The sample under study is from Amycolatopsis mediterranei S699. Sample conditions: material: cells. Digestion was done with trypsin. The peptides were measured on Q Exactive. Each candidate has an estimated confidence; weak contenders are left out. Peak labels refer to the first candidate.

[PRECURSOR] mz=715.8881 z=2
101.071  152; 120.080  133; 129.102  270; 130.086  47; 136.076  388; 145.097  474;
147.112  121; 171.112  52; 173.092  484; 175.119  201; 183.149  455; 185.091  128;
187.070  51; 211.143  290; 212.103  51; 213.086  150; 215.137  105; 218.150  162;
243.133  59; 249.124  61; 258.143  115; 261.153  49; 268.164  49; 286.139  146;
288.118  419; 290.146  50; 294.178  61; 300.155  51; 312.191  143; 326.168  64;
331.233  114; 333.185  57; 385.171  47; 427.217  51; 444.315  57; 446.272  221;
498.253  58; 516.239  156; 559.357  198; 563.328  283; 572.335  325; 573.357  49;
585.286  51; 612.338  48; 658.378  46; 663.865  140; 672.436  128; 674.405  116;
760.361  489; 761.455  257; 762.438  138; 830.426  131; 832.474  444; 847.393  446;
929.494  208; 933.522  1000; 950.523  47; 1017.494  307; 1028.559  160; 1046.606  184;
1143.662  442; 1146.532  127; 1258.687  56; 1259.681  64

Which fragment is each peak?
129.102	y1-H2O
130.086	y1-NH3
145.097	a2
147.112	y1
173.092	b2
183.149	int. PL-CO
185.091	int. DP-CO
187.070	int. AD
211.143	int. PL
213.086	int. DP
215.137	int. LT
218.150	y2
243.133	int. EL
288.118	b3
294.178	int. PLT-H2O
312.191	int. PLT
326.168	int. DPL
331.233	y3
385.171	b4
427.217	int. DPLT
444.315	y4
498.253	b5
563.328	y11-H2O^2
572.335	y11^2
573.357	y5
674.405	y6
832.474	y8
933.522	y9
1046.606	y10
1143.662	y11
1258.687	y12
1259.681	y12 iso1

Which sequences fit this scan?
TADPLTASTELLAK [confident, 99%]

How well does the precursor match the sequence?
The m/z calculates to 715.8905, so the error is -3.3 ppm.